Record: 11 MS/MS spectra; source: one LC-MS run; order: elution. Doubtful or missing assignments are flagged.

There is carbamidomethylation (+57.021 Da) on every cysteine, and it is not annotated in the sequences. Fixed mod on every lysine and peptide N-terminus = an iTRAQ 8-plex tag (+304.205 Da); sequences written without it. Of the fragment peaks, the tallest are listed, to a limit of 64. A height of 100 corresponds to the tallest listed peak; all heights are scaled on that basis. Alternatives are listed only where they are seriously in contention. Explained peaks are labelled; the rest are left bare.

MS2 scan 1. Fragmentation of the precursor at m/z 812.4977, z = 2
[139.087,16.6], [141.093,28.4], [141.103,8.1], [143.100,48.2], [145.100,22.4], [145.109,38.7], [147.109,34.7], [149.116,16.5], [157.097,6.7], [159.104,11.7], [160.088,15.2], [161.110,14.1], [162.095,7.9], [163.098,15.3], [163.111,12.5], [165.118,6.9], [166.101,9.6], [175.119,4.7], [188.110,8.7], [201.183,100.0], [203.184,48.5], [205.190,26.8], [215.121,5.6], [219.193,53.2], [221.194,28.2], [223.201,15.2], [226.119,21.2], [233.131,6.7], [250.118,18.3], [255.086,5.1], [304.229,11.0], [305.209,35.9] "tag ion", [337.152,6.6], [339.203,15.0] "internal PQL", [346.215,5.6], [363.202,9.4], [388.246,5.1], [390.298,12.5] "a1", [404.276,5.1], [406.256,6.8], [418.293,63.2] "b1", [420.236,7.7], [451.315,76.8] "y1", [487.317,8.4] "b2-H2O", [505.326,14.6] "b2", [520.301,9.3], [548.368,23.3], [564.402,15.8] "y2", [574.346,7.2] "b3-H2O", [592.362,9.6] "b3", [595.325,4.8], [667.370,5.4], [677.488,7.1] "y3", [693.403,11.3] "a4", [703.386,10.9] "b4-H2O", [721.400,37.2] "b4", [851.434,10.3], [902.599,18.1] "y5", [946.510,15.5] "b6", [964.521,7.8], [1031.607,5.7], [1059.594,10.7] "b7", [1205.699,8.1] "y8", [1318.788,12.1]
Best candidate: LSSEPQLIK with an M+1 precursor (confident)
Theoretical neutral mass: 1621.9864 Da
Bond coverage: 7 of 8
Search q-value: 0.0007
Source protein: TonB C-terminal domain-containing protein (MAE_59390, B0JJ53)
Order taken from the database: P5-Q6

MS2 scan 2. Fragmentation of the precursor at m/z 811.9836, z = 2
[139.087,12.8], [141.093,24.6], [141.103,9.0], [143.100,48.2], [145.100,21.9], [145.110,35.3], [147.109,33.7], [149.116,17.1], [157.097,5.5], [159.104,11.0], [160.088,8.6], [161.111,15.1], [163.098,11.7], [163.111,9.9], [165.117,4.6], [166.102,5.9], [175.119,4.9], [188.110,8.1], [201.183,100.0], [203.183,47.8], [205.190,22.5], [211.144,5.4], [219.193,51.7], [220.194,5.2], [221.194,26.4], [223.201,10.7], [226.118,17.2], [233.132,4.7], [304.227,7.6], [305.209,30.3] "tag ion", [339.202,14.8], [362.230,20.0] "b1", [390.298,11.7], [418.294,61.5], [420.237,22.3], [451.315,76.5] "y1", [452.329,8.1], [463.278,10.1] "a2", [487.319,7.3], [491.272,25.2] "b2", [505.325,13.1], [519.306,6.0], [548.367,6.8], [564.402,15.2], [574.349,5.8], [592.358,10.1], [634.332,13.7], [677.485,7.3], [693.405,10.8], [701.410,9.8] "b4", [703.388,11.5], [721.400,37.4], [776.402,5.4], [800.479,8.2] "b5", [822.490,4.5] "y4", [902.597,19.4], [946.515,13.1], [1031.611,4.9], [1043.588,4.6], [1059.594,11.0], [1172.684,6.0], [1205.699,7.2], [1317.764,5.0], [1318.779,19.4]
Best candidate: GEPLVLEEK with an M+1 precursor (tentative)

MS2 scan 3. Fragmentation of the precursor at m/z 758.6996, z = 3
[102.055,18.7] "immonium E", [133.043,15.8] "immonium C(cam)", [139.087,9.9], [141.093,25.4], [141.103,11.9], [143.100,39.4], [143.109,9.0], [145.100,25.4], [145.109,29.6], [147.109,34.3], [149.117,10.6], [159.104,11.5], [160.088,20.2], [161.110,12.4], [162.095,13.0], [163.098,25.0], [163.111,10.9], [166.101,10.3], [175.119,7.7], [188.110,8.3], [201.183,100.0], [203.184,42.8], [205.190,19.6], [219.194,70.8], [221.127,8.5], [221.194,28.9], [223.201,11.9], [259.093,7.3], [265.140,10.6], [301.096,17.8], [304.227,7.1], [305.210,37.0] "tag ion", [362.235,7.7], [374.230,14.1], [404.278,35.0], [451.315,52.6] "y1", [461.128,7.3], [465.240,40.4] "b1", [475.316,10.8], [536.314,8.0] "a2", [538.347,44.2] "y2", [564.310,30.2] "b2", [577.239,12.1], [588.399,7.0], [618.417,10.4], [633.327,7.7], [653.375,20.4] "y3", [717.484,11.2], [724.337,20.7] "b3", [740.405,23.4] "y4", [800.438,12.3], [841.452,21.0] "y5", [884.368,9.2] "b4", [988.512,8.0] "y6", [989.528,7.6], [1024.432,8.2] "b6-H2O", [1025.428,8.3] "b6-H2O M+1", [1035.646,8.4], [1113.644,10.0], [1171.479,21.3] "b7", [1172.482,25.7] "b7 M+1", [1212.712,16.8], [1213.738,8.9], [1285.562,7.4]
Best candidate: CVCCGTELFTSDSK with an M+2 precursor (confident)
Theoretical neutral mass: 2271.0795 Da
Bond coverage: 11 of 13
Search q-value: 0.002
Source protein: Peptide methionine sulfoxide reductase MsrB (msrB, B0JRU5)
Order taken from the database: G5-E7

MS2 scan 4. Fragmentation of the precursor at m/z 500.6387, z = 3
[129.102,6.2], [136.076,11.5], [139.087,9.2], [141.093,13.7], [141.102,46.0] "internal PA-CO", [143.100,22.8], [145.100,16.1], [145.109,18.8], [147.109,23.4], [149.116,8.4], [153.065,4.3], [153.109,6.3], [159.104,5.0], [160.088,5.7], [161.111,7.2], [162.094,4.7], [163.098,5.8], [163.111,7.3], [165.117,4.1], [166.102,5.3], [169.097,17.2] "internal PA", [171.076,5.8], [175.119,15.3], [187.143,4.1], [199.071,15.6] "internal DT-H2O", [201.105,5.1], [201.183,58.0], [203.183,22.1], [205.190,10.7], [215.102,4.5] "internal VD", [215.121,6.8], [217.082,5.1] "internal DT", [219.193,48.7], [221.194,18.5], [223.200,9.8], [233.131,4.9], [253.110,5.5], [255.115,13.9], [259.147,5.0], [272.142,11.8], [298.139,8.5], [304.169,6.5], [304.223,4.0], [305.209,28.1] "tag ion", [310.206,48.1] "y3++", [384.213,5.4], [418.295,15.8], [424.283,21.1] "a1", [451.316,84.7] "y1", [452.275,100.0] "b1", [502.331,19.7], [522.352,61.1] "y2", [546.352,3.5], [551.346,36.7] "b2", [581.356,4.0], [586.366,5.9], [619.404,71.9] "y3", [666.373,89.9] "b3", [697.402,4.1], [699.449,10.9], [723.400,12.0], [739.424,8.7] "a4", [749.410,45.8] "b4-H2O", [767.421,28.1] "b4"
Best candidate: FVDTLPAK with an M+1 precursor (confident)
Theoretical neutral mass: 1497.9016 Da
Bond coverage: 7 of 7
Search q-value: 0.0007
Source protein: Phenylalanine--tRNA ligase beta subunit (pheT, B0JNE3)
Order taken from the database: none

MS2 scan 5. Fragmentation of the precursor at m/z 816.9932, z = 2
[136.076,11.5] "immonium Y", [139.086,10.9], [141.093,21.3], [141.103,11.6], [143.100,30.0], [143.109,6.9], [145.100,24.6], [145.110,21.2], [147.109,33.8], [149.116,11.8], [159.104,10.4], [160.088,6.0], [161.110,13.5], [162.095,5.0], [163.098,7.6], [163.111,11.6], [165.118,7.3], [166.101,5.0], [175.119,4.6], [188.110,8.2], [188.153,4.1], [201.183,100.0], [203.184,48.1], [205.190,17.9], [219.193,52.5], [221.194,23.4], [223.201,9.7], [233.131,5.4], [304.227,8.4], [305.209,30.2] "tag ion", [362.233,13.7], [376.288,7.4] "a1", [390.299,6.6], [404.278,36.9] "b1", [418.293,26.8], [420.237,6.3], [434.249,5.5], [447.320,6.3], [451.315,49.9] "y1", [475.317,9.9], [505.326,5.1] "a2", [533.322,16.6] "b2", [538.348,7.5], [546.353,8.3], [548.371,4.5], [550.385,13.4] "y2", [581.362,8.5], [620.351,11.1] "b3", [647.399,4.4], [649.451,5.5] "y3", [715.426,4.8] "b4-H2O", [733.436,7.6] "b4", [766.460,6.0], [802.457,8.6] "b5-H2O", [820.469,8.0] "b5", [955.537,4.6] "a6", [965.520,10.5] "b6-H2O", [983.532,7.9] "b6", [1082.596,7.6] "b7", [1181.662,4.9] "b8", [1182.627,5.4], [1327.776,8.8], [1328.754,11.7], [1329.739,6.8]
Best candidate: VESLSYVVK with an M+1 precursor (confident)
Theoretical neutral mass: 1630.9755 Da
Bond coverage: 8 of 8
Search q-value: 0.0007
Source protein: Indole-3-glycerol phosphate synthase (trpC, B0JTM2)
Order taken from the database: none

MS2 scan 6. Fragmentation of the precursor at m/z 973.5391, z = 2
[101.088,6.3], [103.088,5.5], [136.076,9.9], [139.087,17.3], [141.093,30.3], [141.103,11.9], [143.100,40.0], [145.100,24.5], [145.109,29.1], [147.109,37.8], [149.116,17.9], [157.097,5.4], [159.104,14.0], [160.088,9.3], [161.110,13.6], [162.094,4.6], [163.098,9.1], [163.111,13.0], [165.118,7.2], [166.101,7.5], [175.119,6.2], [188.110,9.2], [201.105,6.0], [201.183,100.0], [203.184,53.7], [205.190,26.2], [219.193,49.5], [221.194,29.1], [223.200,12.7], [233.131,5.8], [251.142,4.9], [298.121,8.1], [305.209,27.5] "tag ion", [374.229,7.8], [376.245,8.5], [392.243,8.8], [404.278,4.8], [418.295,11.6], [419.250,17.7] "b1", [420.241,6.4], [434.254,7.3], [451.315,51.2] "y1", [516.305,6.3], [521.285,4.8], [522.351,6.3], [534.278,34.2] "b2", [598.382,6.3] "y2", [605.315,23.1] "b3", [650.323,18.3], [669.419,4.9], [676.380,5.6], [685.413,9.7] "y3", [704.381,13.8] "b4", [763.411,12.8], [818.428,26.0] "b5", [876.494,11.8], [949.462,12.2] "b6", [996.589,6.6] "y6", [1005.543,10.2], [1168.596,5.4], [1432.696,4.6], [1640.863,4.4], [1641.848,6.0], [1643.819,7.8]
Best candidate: NDAVNMPTLSFK with an M+1 precursor (confident)
Theoretical neutral mass: 1944.0600 Da
Bond coverage: 9 of 11
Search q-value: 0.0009
Source protein: Threonine synthase (MAE_17060, B0JVJ4)
Order taken from the database: P7-L9

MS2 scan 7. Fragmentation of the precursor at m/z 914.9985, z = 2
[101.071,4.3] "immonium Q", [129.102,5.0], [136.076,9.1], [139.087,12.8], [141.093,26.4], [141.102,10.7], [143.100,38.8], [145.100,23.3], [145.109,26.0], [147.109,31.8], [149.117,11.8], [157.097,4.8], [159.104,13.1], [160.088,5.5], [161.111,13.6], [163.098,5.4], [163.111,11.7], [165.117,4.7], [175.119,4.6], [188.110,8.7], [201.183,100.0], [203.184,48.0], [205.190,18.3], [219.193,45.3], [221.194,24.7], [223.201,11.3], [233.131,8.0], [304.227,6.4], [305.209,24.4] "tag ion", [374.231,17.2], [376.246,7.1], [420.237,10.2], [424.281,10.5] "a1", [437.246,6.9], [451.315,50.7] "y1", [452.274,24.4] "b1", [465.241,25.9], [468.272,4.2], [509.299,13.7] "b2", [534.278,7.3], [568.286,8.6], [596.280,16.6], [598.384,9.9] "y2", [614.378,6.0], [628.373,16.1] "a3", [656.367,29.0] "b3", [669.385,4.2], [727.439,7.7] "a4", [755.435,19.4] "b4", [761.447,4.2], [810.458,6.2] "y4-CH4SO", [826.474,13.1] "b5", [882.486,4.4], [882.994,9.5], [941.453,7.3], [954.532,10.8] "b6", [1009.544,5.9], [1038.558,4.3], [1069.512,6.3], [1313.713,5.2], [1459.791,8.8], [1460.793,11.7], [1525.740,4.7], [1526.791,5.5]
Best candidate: FGFVAQM(ox)EFK with an M+1 precursor (confident)
Theoretical neutral mass: 1826.9851 Da
Bond coverage: 8 of 9
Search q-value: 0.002
Source protein: GDP-L-fucose synthase (fcl, B0JKM3)
Order taken from the database: M7-E8

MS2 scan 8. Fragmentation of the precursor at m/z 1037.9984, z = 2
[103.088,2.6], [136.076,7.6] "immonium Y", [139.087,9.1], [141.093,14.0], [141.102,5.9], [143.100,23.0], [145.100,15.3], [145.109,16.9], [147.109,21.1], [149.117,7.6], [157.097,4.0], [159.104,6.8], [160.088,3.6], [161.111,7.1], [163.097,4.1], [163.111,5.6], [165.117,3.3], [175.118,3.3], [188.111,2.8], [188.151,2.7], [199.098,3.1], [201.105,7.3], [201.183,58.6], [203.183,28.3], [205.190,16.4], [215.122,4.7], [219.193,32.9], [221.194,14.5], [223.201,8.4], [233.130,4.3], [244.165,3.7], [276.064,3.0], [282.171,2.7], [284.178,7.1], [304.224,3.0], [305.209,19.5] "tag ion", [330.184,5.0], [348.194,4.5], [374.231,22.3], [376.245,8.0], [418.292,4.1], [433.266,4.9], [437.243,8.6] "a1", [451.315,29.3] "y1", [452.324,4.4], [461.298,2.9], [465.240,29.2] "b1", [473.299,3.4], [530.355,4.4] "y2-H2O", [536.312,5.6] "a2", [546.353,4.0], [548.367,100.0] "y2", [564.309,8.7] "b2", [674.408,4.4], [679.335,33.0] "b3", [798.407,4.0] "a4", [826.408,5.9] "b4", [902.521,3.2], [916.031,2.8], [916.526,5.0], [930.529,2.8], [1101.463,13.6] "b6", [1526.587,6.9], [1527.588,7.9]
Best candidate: CVDFCDYFDPK with an M+1 precursor (confident)
Theoretical neutral mass: 2072.9797 Da
Bond coverage: 7 of 10
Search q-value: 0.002
Source protein: NAD(P)H-quinone oxidoreductase subunit H (ndhH, B0JY10)
Order taken from the database: C5-D6, Y7-D9

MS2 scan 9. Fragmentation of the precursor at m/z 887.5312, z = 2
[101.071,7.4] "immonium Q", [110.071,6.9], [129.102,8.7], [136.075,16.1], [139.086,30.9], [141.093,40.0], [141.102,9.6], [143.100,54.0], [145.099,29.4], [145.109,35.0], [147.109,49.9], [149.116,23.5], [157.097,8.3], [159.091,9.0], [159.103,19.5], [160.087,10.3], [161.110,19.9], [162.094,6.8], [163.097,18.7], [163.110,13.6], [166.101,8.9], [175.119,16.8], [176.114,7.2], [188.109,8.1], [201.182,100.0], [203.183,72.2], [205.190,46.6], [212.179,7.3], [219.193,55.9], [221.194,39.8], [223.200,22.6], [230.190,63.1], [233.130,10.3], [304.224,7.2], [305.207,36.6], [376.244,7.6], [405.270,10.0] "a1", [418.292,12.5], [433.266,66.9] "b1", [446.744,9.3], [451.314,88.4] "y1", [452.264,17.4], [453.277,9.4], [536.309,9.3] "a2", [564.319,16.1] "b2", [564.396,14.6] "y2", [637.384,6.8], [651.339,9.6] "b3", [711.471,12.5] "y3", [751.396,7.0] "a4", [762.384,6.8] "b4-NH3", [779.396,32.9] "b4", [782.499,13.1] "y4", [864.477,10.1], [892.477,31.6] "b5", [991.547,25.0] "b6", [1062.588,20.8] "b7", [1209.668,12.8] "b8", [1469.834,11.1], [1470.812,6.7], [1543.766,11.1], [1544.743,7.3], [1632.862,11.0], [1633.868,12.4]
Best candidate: QMSQLVAFIK with an M+1 precursor (confident)
Theoretical neutral mass: 1772.0480 Da
Bond coverage: 9 of 9
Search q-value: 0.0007
Source protein: Two-component response regulator (MAE_42370, B0JSA1)
Order taken from the database: none

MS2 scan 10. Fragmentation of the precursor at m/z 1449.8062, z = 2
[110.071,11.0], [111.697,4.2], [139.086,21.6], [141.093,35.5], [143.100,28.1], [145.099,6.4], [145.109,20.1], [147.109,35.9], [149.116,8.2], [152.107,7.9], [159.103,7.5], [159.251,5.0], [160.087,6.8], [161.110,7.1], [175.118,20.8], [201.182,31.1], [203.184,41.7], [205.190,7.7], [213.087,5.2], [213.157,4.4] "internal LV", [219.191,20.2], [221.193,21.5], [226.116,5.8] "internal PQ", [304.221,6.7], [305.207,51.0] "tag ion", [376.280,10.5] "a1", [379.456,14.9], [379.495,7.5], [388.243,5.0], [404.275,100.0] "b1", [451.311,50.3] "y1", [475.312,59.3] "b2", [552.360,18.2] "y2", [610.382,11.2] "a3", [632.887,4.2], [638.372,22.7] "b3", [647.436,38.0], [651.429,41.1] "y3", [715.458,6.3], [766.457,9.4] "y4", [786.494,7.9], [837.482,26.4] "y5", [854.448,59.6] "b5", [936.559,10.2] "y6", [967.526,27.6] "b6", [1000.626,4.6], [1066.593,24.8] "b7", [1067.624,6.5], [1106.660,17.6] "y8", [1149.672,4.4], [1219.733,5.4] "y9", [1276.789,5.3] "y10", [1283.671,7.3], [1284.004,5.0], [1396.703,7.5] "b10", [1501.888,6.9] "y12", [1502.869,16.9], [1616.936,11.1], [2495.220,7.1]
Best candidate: VAYTDLVTDNPQGLGIVADVTK with an M+1 precursor (fairly confident)
Theoretical neutral mass: 2896.6007 Da
Bond coverage: 16 of 21
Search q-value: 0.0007
Source protein: PHA-specific acetoacetyl-CoA reductase (phaB, B0JWU0)
Order taken from the database: T4-D5, T8-N10, P11-Q12, G15-I16

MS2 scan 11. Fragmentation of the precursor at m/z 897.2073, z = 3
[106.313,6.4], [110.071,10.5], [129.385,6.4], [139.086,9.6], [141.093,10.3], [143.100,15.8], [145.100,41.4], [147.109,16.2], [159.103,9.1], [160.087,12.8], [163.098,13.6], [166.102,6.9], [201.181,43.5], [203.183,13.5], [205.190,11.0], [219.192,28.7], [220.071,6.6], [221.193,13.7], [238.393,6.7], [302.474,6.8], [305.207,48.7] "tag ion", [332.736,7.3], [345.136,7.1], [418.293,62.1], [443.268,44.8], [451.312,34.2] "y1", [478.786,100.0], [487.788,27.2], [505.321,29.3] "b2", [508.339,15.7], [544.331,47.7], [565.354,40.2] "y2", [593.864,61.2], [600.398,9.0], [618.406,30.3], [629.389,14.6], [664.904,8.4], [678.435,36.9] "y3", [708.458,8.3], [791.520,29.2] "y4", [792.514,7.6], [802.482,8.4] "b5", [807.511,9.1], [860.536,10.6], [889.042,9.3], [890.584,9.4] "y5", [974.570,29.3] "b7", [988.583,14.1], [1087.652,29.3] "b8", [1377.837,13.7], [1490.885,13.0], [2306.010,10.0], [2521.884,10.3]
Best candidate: SLPTVTALVAAVAGN(deam)QVILNK with an M+1 precursor (tentative) or SLPTVTALVAAVAGNQVILNK with an M+2 precursor (doubtful) or SLPTVTALVAAVAGNQ(deam)VILNK with an M+1 precursor (doubtful)
Source protein: Curli production assembly/transport component (MAE_13660, B0JU00)

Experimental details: Sample organism: Microcystis aeruginosa. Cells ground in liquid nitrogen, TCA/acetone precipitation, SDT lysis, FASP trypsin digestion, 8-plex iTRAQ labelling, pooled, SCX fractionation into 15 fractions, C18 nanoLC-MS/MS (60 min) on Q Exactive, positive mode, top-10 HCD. The sample: strain: FACHB-905; material: cells; medium: BG-11 with varied phosphorus; time: 7 days; mixed conditions: phosphorus 5.4 mg/L (2 replicates), 0.054 mg/L (3 replicates), 0 mg/L (3 replicates); fraction: SCX fraction 6. enzyme=trypsin. The measurements used Q Exactive HF as the mass spectrometer and HCD for fragmentation.